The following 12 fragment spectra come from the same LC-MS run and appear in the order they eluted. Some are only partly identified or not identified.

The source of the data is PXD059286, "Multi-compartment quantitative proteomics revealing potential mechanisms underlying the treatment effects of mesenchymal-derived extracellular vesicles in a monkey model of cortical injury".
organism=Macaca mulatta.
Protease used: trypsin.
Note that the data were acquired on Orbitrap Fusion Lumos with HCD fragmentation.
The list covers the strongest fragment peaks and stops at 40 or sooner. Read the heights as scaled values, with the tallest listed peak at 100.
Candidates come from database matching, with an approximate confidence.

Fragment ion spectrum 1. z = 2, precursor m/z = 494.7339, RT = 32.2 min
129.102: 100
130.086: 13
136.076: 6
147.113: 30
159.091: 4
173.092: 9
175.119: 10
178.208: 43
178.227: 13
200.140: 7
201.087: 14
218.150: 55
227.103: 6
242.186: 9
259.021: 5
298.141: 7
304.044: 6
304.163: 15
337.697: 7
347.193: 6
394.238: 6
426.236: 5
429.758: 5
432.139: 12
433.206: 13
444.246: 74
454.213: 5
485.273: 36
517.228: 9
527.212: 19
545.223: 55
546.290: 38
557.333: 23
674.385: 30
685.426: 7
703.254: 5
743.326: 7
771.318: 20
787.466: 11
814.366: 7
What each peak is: y1 = 147.113; y2 = 218.150; y3 = 347.193; y4 = 444.246; y5 = 557.333; y6 = 685.426; b2 = 304.044; b3 = 432.139; b4 = 545.223; b6 = 771.318; y1-H2O = 129.102; y1-NH3 = 130.086; y2-H2O = 200.140; y4-H2O = 426.236; b4-H2O = 527.212; a4 = 517.228; a6 = 743.326; int. EA-CO = 173.092; int. EA = 201.087; int. PE = 227.103; int. KL = 242.186; int. PEA = 298.141
Proposed peptides:
- C(pyrocam)C(cam)KLPEAK (fairly high)
Share of listed intensity explained: 66%; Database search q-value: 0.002; Observed mass: 987.453 Da; Order taken from the database: C1-C2

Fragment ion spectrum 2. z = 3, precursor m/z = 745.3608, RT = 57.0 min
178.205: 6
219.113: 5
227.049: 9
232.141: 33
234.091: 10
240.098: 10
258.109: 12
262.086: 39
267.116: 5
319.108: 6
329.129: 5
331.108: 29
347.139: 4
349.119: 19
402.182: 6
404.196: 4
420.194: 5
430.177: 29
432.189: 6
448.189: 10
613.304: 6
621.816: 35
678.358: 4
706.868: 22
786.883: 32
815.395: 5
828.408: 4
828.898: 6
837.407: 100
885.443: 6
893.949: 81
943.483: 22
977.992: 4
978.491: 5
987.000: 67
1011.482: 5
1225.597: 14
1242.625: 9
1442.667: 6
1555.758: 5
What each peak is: y2 = 232.141; y12 = 1242.625; y12^2+ = 621.816; y13^2+ = 678.358; y14^2+ = 706.868; y15^2+ = 786.883; y16^2+ = 837.407; y17^2+ = 893.949; y18^2+ = 943.483; y19^2+ = 987.000; b2 = 262.086; b3 = 349.119; b4 = 448.189; y12-NH3 = 1225.597; y12-NH3^2+ = 613.304; y16-H2O^2+ = 828.408; y16-NH3^2+ = 828.898; y17-NH3^2+ = 885.443; y19-H2O^2+ = 977.992; y19-NH3^2+ = 978.491; b3-H2O = 331.108; b4-H2O = 430.177; a2 = 234.091; a4 = 420.194; int. TC(cam)G = 319.108; int. C(cam)SV-H2O = 329.129; int. C(cam)SV = 347.139; int. ITC(cam)G = 432.189
Proposed peptides:
- TC(cam)SVITC(cam)GIPVTNGTP(ox)GRDGR (very low)
Observed mass: 2233.061 Da

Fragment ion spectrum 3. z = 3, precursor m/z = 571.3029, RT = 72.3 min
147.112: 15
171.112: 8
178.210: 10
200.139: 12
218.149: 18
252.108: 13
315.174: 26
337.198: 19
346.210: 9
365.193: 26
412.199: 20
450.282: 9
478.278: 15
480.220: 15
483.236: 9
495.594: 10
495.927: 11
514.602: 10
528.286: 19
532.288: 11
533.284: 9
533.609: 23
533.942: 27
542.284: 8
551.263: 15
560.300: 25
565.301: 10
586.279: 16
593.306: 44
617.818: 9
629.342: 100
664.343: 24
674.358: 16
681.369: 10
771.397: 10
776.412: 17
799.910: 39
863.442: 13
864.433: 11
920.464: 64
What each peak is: y1 = 147.112; y2 = 218.149; y3 = 346.210; y4 = 532.288; y5 = 629.342; y5^2+ = 315.174; y6 = 776.412; y7 = 863.442; y8 = 920.464; y10^2+ = 560.300; y11^2+ = 617.818; y12^2+ = 674.358; y13^3+ = 495.594; y14^2+ = 771.397; y14^3+ = 514.602; y15^2+ = 799.910; y15^3+ = 533.609; b2 = 171.112; b4 = 365.193; b5 = 478.278; b6 = 593.306; b7 = 664.343; b11^2+ = 542.284; b11-H2O^2+ = 533.284; a3 = 200.139; a4 = 337.198; a5 = 450.282; prec-H2O^3+ = 565.301; int. GGH = 252.108; int. PWQ = 412.199; int. PWQA = 483.236; y13^3+ iso1 = 495.927; y15^3+ iso1 = 533.942
Proposed peptides:
- LGGHLDAKGSFPWQAK (high)
Formula: C79H118N22O21; Share of listed intensity explained: 88%; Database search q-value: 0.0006; Observed mass: 1710.887 Da; Order taken from the database: none

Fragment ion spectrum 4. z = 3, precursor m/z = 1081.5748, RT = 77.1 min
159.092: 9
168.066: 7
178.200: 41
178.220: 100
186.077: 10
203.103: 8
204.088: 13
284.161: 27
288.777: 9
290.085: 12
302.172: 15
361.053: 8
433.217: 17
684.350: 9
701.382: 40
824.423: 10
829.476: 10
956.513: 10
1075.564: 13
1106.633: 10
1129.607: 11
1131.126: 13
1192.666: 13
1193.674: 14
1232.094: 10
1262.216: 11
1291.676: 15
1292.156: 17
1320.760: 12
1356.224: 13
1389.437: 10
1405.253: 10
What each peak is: y6 = 701.382; y7 = 829.476; y10 = 1192.666; y11 = 1320.760; y22^2+ = 1291.676; y24^2+ = 1405.253; b2 = 203.103; b3 = 302.172; b4 = 433.217; y6-NH3 = 684.350; y14-NH3^2+ = 824.423; b3-H2O = 284.161; prec-NH3^3+ = 1075.564; y10 iso1 = 1193.674
Proposed peptides:
- TTVMVKNEESLVFVQTDKSIYKPEQTVK at M+1 (fairly high)
Formula: C144H237N35O47S; Share of listed intensity explained: 40%; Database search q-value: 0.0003; Observed mass: 3241.703 Da (M+1 peak); Order taken from the database: V5-K6, N7-D17, S19-Y21, P23-K28

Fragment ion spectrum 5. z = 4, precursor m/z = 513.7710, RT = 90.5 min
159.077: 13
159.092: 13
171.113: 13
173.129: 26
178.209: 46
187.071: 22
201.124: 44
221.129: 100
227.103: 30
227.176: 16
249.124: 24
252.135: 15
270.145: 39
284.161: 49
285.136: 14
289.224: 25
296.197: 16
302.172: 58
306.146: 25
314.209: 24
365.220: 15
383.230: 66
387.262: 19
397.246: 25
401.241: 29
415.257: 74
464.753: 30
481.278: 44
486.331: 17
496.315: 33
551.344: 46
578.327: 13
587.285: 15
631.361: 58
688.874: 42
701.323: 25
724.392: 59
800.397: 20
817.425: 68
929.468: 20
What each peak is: y2 = 289.224; y9^2+ = 551.344; y10^2+ = 631.361; y11^2+ = 688.874; y12^2+ = 724.392; y14^2+ = 817.425; b2 = 249.124; b3 = 306.146; y3-NH3 = 401.241; y3-NH3^2+ = 201.124; b6-H2O = 587.285; a2 = 221.129; int. GE-CO = 159.077; int. GL = 171.113; int. GE = 187.071
Proposed peptides:
- TFGLGEADC(cam)GLRPLFEK(me)K (very low)
- TFGLGEADC(cam)GLR(me)PLFEKK (very low)
The site of the modification is ambiguous.
Observed mass: 2051.055 Da

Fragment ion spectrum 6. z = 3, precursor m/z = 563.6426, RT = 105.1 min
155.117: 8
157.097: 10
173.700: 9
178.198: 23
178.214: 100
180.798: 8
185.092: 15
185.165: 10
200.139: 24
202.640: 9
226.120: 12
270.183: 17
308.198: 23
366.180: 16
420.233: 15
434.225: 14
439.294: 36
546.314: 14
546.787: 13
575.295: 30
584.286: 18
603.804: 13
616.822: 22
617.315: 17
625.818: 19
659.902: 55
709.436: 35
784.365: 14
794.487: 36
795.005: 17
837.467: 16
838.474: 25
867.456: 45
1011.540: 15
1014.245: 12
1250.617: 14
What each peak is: y4 = 439.294; b3 = 366.180; b8 = 867.456; b8^2+ = 434.225; b10^2+ = 546.787; b11^2+ = 575.295; b12 = 1250.617; b12^2+ = 625.818; b12-H2O^2+ = 616.822; b12-NH3^2+ = 617.315; int. PPL = 308.198
Proposed peptides:
- DHLHGPPLPQGTPPLL (fairly high)
Formula: C78H121N21O21; Share of listed intensity explained: 32%; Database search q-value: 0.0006; Observed mass: 1687.906 Da; Order taken from the database: D1-L3, H4-L8, P9-Q10, P13-L16

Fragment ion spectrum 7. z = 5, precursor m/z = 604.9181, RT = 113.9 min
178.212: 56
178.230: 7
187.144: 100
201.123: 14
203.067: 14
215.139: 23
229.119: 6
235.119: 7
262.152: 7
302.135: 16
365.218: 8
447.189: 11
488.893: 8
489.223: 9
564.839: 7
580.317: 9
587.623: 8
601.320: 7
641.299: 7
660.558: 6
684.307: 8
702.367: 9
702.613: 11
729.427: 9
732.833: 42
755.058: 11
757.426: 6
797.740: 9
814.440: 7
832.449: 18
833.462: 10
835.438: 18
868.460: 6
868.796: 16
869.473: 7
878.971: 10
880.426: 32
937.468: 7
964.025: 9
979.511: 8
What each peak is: y2 = 262.152; y5 = 641.299; y11^2+ = 684.307; y12^2+ = 732.833; y12^3+ = 488.893; y15^2+ = 880.426; y19^3+ = 755.058; y20^3+ = 797.740; y21^3+ = 835.438; y22^3+ = 868.460; b2 = 215.139; a2 = 187.144; prec-NH3^5+ = 601.320; int. LS = 201.123; int. SD = 203.067; int. PH = 235.119; int. SDV = 302.135; y12^3+ iso1 = 489.223; y22^3+ iso1 = 868.796
Proposed peptides:
- TLSDVLQYVKLPVVPHAEC(cam)KTSYESR at M+1 (fairly high)
Formula: C134H215N35O42S; Share of listed intensity explained: 61%; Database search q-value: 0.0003; Observed mass: 3019.554 Da (M+1 peak); Order taken from the database: T1-L2, S3-D4, Y8-L11, P12-V14, H16-T21, S22-E24, S25-R26

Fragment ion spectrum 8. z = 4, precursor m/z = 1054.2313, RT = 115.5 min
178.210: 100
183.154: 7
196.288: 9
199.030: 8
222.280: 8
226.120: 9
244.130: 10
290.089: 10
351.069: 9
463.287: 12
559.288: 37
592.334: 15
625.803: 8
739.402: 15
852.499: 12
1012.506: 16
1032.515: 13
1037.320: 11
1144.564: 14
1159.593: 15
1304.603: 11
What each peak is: y4 = 463.287; y5 = 592.334; y6 = 739.402; y7 = 852.499; y8 = 1012.506; y9 = 1159.593; b2 = 244.130; b10 = 1144.564; b2-H2O = 226.120
Proposed peptides:
- DKADC(cam)VQTLLLDQQHM(ox)FGSSVTDC(cam)SSNFC(cam)LFESKTK at M+1 (low)
Observed mass: 4212.896 Da (M+1 peak)

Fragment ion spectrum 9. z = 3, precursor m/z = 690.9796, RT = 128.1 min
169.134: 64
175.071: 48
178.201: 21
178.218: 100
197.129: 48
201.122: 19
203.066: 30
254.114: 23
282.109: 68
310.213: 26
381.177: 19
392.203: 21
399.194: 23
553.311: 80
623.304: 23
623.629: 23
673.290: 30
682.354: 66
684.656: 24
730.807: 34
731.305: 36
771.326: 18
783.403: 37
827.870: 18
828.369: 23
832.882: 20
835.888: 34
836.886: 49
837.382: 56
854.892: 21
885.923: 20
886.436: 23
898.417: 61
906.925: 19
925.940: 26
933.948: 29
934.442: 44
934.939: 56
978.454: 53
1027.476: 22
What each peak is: y4 = 553.311; y5 = 682.354; y6 = 783.403; y6^2+ = 392.203; y7 = 898.417; y8 = 1027.476; y11^2+ = 730.807; y13^2+ = 836.886; y15^2+ = 934.939; y15^3+ = 623.629; y16^2+ = 978.454; b2 = 203.066; b4 = 399.194; y12-H2O^2+ = 771.326; y13-H2O^2+ = 827.870; y13-NH3^2+ = 828.369; y15-H2O^2+ = 925.940; b3-H2O = 282.109; b4-H2O = 381.177; a2 = 175.071; int. PV-CO = 169.134; int. PV = 197.129; int. PVL = 310.213; y11^2+ iso1 = 731.305; y13^2+ iso1 = 837.382
Proposed peptides:
- DSPVLVDFFEDTESYRK plus an aluminium ion in place of three protons (+23.958 Da), site not determined (fairly high)
Observed mass: 2069.917 Da

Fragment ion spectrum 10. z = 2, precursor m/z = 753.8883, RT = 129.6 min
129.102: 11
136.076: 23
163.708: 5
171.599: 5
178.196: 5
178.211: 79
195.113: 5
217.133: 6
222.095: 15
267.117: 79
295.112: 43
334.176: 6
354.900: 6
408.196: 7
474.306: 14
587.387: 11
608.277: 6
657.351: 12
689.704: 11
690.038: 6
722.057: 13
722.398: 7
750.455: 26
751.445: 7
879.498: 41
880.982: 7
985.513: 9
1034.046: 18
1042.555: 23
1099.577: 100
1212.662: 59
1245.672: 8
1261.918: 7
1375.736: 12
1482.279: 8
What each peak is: y4 = 474.306; y5 = 587.387; y6 = 750.455; y7 = 879.498; y8 = 1042.555; y9 = 1099.577; y10 = 1212.662; y11 = 1375.736; b2 = 295.112; b3 = 408.196; a2 = 267.117; int. YLG = 334.176; imm Y = 136.076
Proposed peptides:
- MYLGYEYITAIR(me) (fairly high)
Formula: C71H107N15O19S; Share of listed intensity explained: 64%; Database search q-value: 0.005; Observed mass: 1505.762 Da; Order taken from the database: T9-R12

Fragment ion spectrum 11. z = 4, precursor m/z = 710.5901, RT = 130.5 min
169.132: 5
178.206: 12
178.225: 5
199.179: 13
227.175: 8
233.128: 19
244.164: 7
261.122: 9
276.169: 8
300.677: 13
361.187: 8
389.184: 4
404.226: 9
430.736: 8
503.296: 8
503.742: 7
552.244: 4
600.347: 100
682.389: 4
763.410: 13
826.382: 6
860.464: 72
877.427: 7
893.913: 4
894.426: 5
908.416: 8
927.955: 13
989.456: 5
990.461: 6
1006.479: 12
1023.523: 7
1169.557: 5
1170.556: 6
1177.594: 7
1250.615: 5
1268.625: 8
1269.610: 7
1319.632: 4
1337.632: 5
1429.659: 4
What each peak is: y2 = 276.169; y3 = 404.226; y4 = 503.296; y5 = 600.347; y5^2+ = 300.677; y6 = 763.410; y7 = 860.464; y7^2+ = 430.736; y8 = 1023.523; b2 = 227.175; b8 = 877.427; b9 = 1006.479; b10 = 1169.557; b11 = 1268.625; b9-NH3 = 989.456; b11-H2O = 1250.615; a2 = 199.179; int. YP-CO = 233.128; int. YP = 261.122; int. PSGF = 389.184; int. PSGFY = 552.244; b9-NH3 iso1 = 990.461; b10 iso1 = 1170.556
Proposed peptides:
- LLQEGQALEYVC(cam)PSGFYPYPVQTR and an aluminium ion in place of three protons (+23.958 Da), position not fixed by the fragments (fairly high)
Observed mass: 2838.331 Da

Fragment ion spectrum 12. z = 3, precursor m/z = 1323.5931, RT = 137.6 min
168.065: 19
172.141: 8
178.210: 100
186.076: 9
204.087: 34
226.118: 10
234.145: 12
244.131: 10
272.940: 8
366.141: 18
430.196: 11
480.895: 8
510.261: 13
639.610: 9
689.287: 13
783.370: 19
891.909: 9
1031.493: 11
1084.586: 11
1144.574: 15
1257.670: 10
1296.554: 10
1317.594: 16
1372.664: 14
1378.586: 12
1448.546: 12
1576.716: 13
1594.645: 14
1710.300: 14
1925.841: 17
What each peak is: y2 = 234.145; y4 = 510.261; y6 = 783.370; y11 = 1378.586; y13 = 1594.645; b2 = 244.131; b4 = 430.196; b6 = 689.287; b9 = 1031.493; b10 = 1144.574; b11 = 1257.670; b12 = 1372.664; b2-H2O = 226.118; prec-NH3^3+ = 1317.594
Proposed peptides:
- DKADC(cam)VQTLLLDQQHMFGSSVTDC(cam)SSNFC(cam)LFESK at M+1 (fairly high)
Formula: C167H259N45O59S4; Share of listed intensity explained: 38%; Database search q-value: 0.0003; Observed mass: 3967.757 Da (M+1 peak); Order taken from the database: D1-K2, A3-D4, C5-V6, Q7-L9, Q13-V21, T22-D23, C24-F28, C29-L30, F31-E32, S33-K34